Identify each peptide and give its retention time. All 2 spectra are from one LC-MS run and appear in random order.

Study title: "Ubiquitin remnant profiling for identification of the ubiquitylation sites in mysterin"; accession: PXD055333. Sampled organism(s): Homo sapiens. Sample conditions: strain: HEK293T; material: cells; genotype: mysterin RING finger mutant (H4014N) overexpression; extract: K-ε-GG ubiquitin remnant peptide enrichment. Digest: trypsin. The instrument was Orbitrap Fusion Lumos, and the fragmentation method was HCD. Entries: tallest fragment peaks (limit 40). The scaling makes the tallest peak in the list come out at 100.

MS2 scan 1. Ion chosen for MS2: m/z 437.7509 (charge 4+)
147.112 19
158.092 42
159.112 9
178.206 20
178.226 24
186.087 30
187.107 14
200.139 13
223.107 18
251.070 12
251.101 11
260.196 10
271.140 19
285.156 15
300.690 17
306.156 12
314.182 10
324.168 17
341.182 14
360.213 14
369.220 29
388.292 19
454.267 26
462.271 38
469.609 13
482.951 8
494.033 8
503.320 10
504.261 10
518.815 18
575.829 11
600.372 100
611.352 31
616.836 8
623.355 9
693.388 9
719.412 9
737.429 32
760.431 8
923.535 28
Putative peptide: NAVK[GG]ANISVHPDKLK (confidence 0.99)
Assignments: y1 = 147.112, y2 = 260.196, y3 = 388.292, y4 = 503.320, y5 = 600.372, y5++ = 300.690, y6 = 737.429, y6++ = 369.220, y8 = 923.535, y8++ = 462.271, y9++ = 518.815, y10++ = 575.829, y11++ = 611.352, b2 = 186.087, b3 = 285.156, y6-H2O = 719.412, y6-H2O++ = 360.213, a2 = 158.092, int(SV-CO) = 159.112, int(SV) = 187.107, int(SVH-H2O) = 306.156, int(K[GG]A) = 314.182, int(SVH) = 324.168, int(PDK) = 341.182, int(PDKL) = 454.267
Recorded at 43.6 min

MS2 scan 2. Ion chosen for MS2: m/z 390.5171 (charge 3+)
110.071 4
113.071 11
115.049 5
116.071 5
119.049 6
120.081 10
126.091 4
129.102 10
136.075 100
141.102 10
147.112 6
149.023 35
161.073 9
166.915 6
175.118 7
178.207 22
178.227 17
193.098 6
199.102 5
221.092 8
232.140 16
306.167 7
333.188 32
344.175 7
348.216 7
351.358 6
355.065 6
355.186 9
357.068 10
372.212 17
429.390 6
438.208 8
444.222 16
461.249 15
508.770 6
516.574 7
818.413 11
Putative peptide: YGMDK[GG]QTGR (confidence 0.99)
Assignments: y1 = 175.118, y2 = 232.140, y3 = 333.188, y4 = 461.249, y6 = 818.413, b2 = 221.092, y4-NH3 = 444.222, a2 = 193.098, imm Y = 136.075
Recorded at 34.1 min